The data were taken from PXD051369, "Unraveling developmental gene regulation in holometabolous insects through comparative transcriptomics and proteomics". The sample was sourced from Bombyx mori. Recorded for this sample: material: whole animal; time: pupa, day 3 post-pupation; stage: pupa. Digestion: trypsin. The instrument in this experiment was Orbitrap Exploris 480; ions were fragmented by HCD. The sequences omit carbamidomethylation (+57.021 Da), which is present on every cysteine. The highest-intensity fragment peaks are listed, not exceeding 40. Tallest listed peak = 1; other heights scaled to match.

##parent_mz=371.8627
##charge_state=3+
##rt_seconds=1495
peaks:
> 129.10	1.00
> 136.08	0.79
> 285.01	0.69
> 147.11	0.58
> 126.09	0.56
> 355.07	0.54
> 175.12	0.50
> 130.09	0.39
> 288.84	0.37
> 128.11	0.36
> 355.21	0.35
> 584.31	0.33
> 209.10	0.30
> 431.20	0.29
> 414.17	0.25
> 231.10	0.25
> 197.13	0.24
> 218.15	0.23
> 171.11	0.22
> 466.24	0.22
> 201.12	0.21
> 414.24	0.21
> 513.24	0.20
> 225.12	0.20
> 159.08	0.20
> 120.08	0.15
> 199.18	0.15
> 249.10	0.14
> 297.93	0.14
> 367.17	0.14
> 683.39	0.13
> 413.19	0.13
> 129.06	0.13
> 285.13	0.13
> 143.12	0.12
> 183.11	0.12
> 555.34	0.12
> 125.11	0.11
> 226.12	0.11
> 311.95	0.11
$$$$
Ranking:
1. [Acetyl]-KMEVTQHAK (90%)
Modifications: acetylation on the N-terminus
Calculated monoisotopic mass: 1112.5648 Da
Share of listed intensity explained: 42%
Cleavages seen: 6 of 8
Protein's organism: Bombyx mori
Observed mass: 1112.566 Da
Residues whose order the peaks leave open: M2-E3, T5-Q6
What each peak is: 129.10 = y_1-H2O; 130.09 = y_1-NH3; 143.12 = a_1; 147.11 = y_1; 171.11 = b_1; 201.12 = y_2-NH3; 218.15 = y_2; 285.13 = b_2-NH3; 355.21 = y_3; 367.17 = internal-TQH; 413.19 = b_3-H2O; 414.17 = b_3-NH3; 431.20 = b_3; 466.24 = y_4-NH3; 513.24 = b_4-NH3; 584.31 = y_5